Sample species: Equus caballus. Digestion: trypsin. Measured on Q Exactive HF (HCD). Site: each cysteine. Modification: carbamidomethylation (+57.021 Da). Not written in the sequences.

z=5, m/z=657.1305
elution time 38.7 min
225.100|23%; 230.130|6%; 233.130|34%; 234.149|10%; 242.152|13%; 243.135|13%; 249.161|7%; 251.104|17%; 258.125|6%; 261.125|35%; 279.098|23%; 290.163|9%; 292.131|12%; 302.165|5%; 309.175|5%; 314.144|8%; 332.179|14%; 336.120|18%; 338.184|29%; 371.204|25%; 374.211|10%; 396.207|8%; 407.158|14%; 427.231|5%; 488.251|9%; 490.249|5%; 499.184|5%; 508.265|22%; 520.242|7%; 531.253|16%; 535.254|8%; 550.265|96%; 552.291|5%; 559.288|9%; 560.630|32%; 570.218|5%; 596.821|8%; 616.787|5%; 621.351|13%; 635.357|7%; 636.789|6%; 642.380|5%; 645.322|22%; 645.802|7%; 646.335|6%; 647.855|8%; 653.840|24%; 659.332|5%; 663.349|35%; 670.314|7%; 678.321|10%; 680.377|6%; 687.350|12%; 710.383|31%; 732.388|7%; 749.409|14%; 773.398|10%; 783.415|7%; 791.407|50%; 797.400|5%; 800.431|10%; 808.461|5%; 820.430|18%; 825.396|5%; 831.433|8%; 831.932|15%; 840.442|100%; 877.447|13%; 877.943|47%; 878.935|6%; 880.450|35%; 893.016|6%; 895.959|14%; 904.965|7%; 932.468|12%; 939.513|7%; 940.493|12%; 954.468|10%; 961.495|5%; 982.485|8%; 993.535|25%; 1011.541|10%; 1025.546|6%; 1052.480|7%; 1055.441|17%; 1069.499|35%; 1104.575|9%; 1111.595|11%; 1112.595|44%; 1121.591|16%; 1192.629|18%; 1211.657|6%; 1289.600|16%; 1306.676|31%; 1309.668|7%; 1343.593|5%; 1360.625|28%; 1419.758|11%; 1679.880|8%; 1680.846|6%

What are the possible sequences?
HSLPDLQYDYGALEPYINAQIMQLHHSK 0.99

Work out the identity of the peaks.
225.10 b2+
233.13 int. PY-CO
234.15 y2+
242.15 int. LQ
243.14 int. LE
251.10 int. YD-CO
261.13 int. PY
279.10 int. YD
292.13 int. QY
332.18 b6++
336.12 int. DYG
338.18 b3+
371.20 y3+
374.21 int. PYI
396.21 b7++
407.16 int. QYD
427.23 int. INAQ
488.25 int. PYIN
490.25 y4-H2O+
499.18 int. YDYG
508.27 y4+
520.24 int. DLQY
535.25 b9++
550.27 b5+
552.29 y9-H2O++
559.29 int. PYINA
560.63 y14+++
570.22 int. QYDY
596.82 y10++
616.79 b10++
621.35 y5+
635.36 a6+
636.79 b11-NH3++
645.32 y11-NH3++
653.84 y11++
663.35 b6+
687.35 int. PYINAQ
710.38 y12++
732.39 y6-NH3+
749.41 y6+
773.40 b7-H2O+
791.41 b7+
831.43 y14-H2O++
831.93 y14-NH3++
840.44 y14++
880.45 y7+
895.96 y15-H2O++
904.97 y15++
954.47 b8+
993.54 y8+
1052.48 b9-NH3+
1069.50 b9+
1104.58 y9-NH3+
1121.59 y9+
1192.63 y10+
1306.68 y11+
1343.59 b12-NH3+
1360.63 b12+
1419.76 y12+
1679.88 y14+

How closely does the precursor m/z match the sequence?
Since the calculated m/z is 657.1268, the error works out to +5.7 ppm.

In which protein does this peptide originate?
Superoxide dismutase [Mn], mitochondrial (SOD2, Q9XS41), residues 26 to 53.

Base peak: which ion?
m/z 840.442 is y14++: the last 14 residues (PYINAQIMQLHHSK), charge 2+.

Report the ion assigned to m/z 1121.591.
The ion at m/z 1121.591 is y9+, corresponding to the last 9 residues (QIMQLHHSK), charge 1+.